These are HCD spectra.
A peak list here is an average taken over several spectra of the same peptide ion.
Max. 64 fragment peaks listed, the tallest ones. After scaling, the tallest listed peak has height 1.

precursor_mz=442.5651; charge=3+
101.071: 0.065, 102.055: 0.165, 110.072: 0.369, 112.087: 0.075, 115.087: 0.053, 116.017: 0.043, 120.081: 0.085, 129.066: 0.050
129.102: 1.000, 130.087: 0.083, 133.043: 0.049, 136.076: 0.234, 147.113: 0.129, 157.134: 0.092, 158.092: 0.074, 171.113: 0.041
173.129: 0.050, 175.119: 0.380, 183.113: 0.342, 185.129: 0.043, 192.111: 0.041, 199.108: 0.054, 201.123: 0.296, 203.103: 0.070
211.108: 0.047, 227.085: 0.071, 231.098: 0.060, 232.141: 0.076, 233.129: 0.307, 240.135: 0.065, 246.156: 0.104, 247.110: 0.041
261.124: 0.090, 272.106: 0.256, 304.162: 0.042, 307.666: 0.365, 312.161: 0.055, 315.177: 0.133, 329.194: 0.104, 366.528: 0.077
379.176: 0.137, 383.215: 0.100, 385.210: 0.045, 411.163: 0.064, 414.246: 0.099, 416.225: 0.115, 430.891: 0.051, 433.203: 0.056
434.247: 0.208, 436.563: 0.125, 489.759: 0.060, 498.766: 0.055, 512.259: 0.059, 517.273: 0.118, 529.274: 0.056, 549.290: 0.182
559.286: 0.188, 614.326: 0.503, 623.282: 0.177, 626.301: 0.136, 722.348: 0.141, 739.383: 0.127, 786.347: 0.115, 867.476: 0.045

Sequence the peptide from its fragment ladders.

Precursor: m/z 442.5651; charge: 3+; neutral mass: 1324.673 Da.

y ions, from the C-terminus, starting at water plus a proton (19.018):
y1 175.119: +156.101 = R
y2 246.156: +71.037 = A
y3 383.215: +137.059 = H
y4 512.259: +129.044 = E
y5 626.301: +114.042 = N
y6 739.383: +113.082 = L/I
y7 867.476: +128.093 = K
Between the last y ion and the whole peptide (MH+): 458.20 = a gap, left open

Together the steps give {458.20}KLNEHAR, with each open stretch written as its mass. I and L are not distinguished.

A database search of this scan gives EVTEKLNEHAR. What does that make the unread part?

Gap 458.20 -> EVTE (458.201)
The peptide's calculated mass is 1324.674 Da.

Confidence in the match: near certain
Ion assignments: 102.06 = a1, 110.07 = imm H, 112.09 = imm R-NH3, 158.09 = y1-NH3, 175.12 = y1, 192.11 = y3^2+, 201.12 = a2, 211.11 = b2-H2O, 246.16 = y2, 366.53 = y9^3+, 383.22 = y3, 434.25 = y7^2+, 436.56 = p-H2O^3+, 489.76 = y8-H2O^2+, 498.77 = y8^2+, 512.26 = y4, 549.29 = y9^2+, 626.30 = y5, 739.38 = y6, 867.48 = y7